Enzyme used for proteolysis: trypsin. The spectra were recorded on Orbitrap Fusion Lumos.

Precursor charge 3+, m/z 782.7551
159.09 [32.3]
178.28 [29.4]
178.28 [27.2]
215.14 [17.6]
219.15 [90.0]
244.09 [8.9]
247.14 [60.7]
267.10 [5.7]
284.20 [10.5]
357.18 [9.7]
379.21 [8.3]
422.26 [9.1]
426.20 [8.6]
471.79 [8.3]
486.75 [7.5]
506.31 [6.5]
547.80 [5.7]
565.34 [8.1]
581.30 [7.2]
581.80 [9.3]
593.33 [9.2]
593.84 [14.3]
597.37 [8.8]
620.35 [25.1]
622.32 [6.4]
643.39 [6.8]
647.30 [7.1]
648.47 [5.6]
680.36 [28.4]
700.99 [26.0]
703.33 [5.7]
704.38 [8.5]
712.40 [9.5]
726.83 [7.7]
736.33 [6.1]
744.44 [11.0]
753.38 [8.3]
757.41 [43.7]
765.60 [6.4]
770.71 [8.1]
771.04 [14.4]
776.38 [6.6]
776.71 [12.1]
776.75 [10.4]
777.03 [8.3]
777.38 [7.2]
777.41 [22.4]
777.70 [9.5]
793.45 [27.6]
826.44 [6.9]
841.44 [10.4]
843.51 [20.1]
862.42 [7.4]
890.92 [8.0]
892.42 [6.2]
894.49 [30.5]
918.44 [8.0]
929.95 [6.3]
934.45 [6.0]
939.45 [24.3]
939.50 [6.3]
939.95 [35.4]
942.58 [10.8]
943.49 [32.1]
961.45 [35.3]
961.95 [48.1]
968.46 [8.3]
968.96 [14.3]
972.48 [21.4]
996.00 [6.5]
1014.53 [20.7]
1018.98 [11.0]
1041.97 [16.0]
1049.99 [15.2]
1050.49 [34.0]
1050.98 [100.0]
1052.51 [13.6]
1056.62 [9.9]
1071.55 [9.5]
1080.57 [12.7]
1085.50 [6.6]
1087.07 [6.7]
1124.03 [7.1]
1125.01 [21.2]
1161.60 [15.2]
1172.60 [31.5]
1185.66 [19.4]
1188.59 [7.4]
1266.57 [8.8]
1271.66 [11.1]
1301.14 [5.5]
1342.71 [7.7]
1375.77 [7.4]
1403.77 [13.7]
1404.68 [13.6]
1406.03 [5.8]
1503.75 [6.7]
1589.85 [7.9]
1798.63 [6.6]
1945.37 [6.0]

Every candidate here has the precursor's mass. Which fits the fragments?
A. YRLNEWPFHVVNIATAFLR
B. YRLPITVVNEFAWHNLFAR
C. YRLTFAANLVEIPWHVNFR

Candidate B.

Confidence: 99%
Ion assignments: y4 = 506.31, y5 = 620.35, y6 = 757.41, y6++ = 379.21, y7 = 943.49, y8 = 1014.53, y9 = 1161.60, y9++ = 581.30, y11 = 1404.68, y12 = 1503.75, b5 = 643.39, b6 = 744.44, b7 = 843.51, b7++ = 422.26, b8 = 942.58, b8++ = 471.79, b9 = 1056.62, b10 = 1185.66, b10++ = 593.33, b12 = 1403.77, b13 = 1589.85, a12 = 1375.77, prec-H2O+++ = 776.75, imm. W = 159.09, y9++ M+1 = 581.80